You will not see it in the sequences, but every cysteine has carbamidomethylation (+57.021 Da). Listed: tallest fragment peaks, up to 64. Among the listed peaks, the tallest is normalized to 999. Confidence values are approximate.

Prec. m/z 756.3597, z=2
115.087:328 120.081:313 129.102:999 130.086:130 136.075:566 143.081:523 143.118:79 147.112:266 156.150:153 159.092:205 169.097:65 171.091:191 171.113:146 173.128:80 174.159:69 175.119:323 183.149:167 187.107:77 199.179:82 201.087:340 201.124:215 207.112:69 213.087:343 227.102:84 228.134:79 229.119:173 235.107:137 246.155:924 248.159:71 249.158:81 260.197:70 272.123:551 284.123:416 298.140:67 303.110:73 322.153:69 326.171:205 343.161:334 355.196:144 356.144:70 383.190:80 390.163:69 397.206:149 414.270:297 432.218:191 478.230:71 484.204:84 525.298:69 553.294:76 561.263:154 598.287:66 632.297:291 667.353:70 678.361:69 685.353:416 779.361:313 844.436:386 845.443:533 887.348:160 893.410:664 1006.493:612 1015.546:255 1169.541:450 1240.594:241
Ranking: {"AAEAYLNFAEADAR": 0.99}
PTMs: none | Calculated monoisotopic mass: 1510.7052 Da | Precursor mass error: -0.2 ppm | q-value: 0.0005 | Measured neutral mass: 1510.705 Da | Stretches of unproven order: A11-D12
Marked peaks: [(175.119, "y1"), (246.155, "y2"), (432.218, "y4"), (561.263, "y5"), (632.297, "y6"), (779.361, "y7"), (893.410, "y8"), (1006.493, "y9"), (1240.594, "y11"), (143.081, "b2"), (272.123, "b3"), (343.161, "b4"), (115.087, "a2"), (201.087, "internal-AE"), (207.112, "internal-AY-28"), (228.134, "internal-LN"), (235.107, "internal-AY"), (120.081, "immonium F"), (136.075, "immonium Y")]
Probably mixed in: LPDAVGIPEEQLTK [z=2] - y1 147.112, y2 248.159, b3 326.171, b4 397.206, b6 553.294, y7 844.436

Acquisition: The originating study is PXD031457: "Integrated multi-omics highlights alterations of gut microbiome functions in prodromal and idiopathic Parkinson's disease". Conditions of this sample: organism: human gut metagenome; material: feces. Digested with trypsin. Mass spectrometer: Q Exactive HF.